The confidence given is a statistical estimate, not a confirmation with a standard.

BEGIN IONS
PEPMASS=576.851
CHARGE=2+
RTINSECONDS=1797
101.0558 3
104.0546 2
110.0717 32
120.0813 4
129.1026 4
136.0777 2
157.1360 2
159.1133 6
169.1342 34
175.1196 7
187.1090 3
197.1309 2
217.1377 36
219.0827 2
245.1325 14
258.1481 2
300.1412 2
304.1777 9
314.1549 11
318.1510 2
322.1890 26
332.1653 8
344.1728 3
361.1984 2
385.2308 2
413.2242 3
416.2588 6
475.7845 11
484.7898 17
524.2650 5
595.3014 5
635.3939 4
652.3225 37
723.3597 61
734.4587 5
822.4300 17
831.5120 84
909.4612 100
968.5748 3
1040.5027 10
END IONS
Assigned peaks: 175.1196 -> y1, 635.3939 -> y5, 734.4587 -> y6, 968.5748 -> y8, 484.7898 -> y8^2, 322.1890 -> b3, 831.5120 -> b8, 416.2588 -> b8^2, 475.7845 -> y8-H2O^2, 304.1777 -> b3-H2O, 157.1360 -> a2, 110.0717 -> Imm-H, 120.0813 -> Imm-F
Suggested sequence: ALHPVSLLFR
Match probability: 99%
Molecular formula: C55H89N15O12
Monoisotopic mass: 1151.6815 Da
Matched intensity: 36%
From protein: PAS domain-containing protein (DVU_2801, Q727Q4)
Protein positions: 109-118
Species: Nitratidesulfovibrio vulgaris
Precursor neutral mass: 1151.687 Da
Order not fixed by the main ion series: A1-L2, S6-L8
Further peaks fit a co-eluting peptide: LMSVAGAYWR, charge 2, m/z 577.30; its peaks: 245.1325 -> b2, 332.1653 -> b3, 361.1984 -> y2, 524.2650 -> y3, 595.3014 -> y4, 652.3225 -> y5, 723.3597 -> y6, 822.4300 -> y7, 909.4612 -> y8, 1040.5027 -> y9

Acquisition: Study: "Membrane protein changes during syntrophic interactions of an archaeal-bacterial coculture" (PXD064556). Species in the dataset: Nitratidesulfovibrio vulgaris str. Hildenborough and Methanococcus maripaludis S2. Sample conditions: material: whole cells; medium: CCMA medium, anaerobic, 37 °C; time: stationary phase. Proteins were subjected to digestion with trypsin. Spectra were acquired by HCD fragmentation; the instrument was Orbitrap Exploris 480.